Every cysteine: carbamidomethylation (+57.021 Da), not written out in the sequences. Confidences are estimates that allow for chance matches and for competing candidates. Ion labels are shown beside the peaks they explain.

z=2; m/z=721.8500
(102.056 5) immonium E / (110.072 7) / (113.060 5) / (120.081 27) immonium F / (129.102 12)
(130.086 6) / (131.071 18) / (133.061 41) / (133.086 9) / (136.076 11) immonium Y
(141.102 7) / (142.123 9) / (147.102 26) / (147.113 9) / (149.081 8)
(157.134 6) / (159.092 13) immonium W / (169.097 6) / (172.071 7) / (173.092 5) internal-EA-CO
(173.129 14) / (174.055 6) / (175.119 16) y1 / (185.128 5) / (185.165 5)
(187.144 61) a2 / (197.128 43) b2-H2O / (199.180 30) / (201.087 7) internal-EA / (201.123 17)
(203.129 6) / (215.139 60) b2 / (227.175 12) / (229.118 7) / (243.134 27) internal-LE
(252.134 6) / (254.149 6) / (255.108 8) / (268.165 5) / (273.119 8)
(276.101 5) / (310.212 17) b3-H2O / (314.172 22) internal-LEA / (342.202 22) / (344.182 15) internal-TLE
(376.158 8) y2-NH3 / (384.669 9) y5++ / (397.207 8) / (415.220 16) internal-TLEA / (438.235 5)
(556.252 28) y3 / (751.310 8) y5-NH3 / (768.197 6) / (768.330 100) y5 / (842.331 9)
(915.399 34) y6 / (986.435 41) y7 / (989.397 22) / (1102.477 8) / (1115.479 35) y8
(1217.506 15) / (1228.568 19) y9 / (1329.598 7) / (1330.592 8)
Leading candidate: ITLEAFPDYW[Dioxidation]R
Confidence: high, 90%
Modified residues: dioxidation on W10
Molecular formula: C68H95N15O20
Calculated mass: 1441.6878 Da
Matched intensity: 60%
Residues the ladder does not order: I1-T2, P7-D8, Y9-W10

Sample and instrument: The enzyme used for digestion was trypsin. Acquisition details: instrument Q Exactive HF, fragmentation HCD.